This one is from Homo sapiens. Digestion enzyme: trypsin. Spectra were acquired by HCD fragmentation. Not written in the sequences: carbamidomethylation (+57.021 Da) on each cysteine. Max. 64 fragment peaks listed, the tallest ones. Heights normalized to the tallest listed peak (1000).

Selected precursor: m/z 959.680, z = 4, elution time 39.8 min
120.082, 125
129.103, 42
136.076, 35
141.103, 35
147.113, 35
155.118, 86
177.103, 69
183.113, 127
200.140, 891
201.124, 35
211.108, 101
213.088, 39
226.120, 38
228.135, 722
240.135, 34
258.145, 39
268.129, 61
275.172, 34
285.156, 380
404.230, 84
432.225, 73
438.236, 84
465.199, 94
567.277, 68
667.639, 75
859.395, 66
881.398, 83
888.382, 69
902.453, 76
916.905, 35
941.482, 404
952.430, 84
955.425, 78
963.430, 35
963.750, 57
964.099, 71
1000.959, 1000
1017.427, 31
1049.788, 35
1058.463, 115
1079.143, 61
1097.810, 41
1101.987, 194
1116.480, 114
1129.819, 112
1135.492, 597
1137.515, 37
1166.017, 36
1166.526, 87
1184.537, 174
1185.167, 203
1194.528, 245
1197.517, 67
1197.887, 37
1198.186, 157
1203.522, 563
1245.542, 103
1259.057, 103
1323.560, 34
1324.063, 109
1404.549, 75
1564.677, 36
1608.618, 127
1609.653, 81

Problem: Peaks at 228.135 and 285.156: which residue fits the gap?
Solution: With a residue mass of 57.021, glycine (G) matches the gap of 57.021.

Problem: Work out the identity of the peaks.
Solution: [(147.113, "y1"), (275.172, "y2"), (438.236, "y3"), (567.277, "y4"), (859.395, "y6"), (881.398, "y14++"), (916.905, "y15++"), (952.430, "y16++"), (1000.959, "y17++"), (667.639, "y17+++"), (1058.463, "y18++"), (1101.987, "y19++"), (1194.528, "y22++"), (1259.057, "y23++"), (1323.560, "y24++"), (963.430, "y26+++"), (1116.480, "y31+++"), (1135.492, "y32+++"), (1203.522, "y34+++"), (228.135, "b2"), (285.156, "b3"), (432.225, "b4"), (1137.515, "b24++"), (1166.017, "b25++"), (129.103, "y1-H2O"), (258.145, "y2-NH3"), (1564.677, "y28-H2O++"), (211.108, "b2-NH3"), (268.129, "b3-NH3"), (200.140, "a2"), (404.230, "a4"), (955.425, "precursor-NH3++++"), (213.088, "int DP"), (240.135, "int PAA"), (120.082, "imm. F"), (136.076, "imm. Y"), (1166.526, "b25++ M+1")]

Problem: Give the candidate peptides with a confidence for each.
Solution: NLGFGGGSEENKEEGGASDPAAAQGMTREEYEEYQK
Confidence: 99%

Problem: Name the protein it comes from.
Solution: Complexin-4 (CPLX4, Q7Z7G2), residues 15 to 50.

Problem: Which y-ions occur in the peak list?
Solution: y1, y2, y3, y4, y6, y14, y15, y16, y17, y18, y19, y22, y23, y24, y26, y31, y32 and y34.

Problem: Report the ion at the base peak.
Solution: m/z 1000.959: y17++, the last 17 residues (PAAAQGMTREEYEEYQK), charge 2+.

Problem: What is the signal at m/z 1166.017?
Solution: m/z 1166.017, ion b25++, the first 25 residues (NLGFGGGSEENKEEGGASDPAAAQG), charge 2+.